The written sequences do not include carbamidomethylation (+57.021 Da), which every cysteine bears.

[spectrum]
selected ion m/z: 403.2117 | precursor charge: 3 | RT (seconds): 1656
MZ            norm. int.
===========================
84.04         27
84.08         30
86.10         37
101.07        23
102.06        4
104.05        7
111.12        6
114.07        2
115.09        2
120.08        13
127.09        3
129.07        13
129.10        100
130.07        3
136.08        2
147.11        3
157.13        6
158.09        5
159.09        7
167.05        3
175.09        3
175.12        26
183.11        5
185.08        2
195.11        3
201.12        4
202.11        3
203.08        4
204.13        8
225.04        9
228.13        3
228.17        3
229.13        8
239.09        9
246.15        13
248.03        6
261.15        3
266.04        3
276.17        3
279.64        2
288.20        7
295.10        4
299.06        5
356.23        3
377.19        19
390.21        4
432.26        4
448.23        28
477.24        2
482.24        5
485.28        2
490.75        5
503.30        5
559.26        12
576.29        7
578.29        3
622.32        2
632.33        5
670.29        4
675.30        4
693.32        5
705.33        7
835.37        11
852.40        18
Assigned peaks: y1 at 175.12; y2 at 246.15; y3 at 377.19; y4 at 448.23; y5 at 576.29; y6 at 705.33; y7 at 852.40; y8 2+ at 490.75; b2 at 129.07; b3 at 228.13; b4 at 356.23; b5 at 503.30; b6 at 632.33; y1-NH3 at 158.09; y2-NH3 at 229.13; y5-NH3 at 559.26; y7-NH3 at 835.37; y8-NH3 2+ at 482.24; b5-H2O at 485.28; a2 at 101.07; int. AM-CO at 175.09; int. AM at 203.08; int. VK at 228.17; int. KF at 276.17; int. GVKF at 432.26; E-H2O immonium at 84.04; K-NH3 immonium at 84.08; E immonium at 102.06; M immonium at 104.05; F immonium at 120.08
Plausible peptides:
1. AGVKFEQAMAR (99%)
Modifications: none
Elemental formula: C52H86N16O15S
Share of listed intensity explained: 53%
Backbone bonds with an ion: 9 of 10
Species: Nitrospira moscoviensis
Residues the ladder does not order: A1-G2

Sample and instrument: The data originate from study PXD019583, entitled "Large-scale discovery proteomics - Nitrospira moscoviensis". Sample: Nitrospira moscoviensis. Sample details: run type: fraction series; strain: M-1; genome: NZ_CP011801.1; material: cells; medium: NOB mineral salts medium with nitrite; setting: membrane bioreactor, steady state; extract: soluble protein fraction, high pH reversed-phase fractionated; fraction: high pH fraction 4. Digestion of the proteins employed trypsin. Measured on Q Exactive.